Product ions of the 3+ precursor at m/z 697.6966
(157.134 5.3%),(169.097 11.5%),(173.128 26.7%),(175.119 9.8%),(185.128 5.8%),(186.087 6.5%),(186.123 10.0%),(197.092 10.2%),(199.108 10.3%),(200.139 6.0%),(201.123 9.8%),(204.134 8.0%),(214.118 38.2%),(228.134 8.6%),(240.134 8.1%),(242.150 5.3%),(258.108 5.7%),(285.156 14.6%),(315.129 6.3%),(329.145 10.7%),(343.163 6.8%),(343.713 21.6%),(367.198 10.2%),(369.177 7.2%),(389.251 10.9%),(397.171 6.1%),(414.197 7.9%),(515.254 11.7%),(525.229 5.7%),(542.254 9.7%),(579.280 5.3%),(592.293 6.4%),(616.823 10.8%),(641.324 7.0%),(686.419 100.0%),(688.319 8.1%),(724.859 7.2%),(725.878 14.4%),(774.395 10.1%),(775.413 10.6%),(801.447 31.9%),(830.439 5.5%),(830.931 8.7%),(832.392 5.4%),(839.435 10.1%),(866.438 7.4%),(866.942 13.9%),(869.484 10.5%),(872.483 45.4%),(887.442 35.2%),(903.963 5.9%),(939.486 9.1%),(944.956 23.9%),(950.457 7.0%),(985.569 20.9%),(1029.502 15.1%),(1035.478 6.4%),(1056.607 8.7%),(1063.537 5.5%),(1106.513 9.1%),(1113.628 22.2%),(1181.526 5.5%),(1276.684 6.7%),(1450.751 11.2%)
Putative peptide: VNAEQVSSYGALADPSLK[+57.0215]GK (moderate); VNAEQVSSYGALADPSLKGK[+57.0215] (very weak)
The fragments leave the site open.
Measured neutral mass: 2090.068 Da
Marked peaks (best match): y2+ (204.134), y3+ (389.251), y6+ (686.419), y6++ (343.713), y7+ (801.447), y8+ (872.483), y9+ (985.569), y10+ (1056.607), y11+ (1113.628), y12+ (1276.684), y14+ (1450.751), y14++ (725.878), y15++ (775.413), y16++ (839.435), y17++ (903.963), y18++ (939.486), b2+ (214.118), b3+ (285.156), b4+ (414.197), b5+ (542.254), b6+ (641.324), b10+ (1035.478), b11+ (1106.513), y16-H2O++ (830.439), y16-NH3++ (830.931), b2-NH3+ (197.092), b4-NH3+ (397.171), b5-NH3+ (525.229), a2+ (186.123), AL-CO internal (157.134), SL-CO internal (173.128), AL internal (185.128), NA internal (186.087), QV-CO internal (200.139), SL internal (201.123), QV internal (228.134), GAL internal (242.150), EQ internal (258.108), NAE internal (315.129), AEQ internal (329.145)

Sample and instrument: Experimental condition: organism: Synechococcus; treatment: cyanophage infection. The peptides come from proteins digested with trypsin. Instrument used: Q Exactive. Fragmentation used: HCD.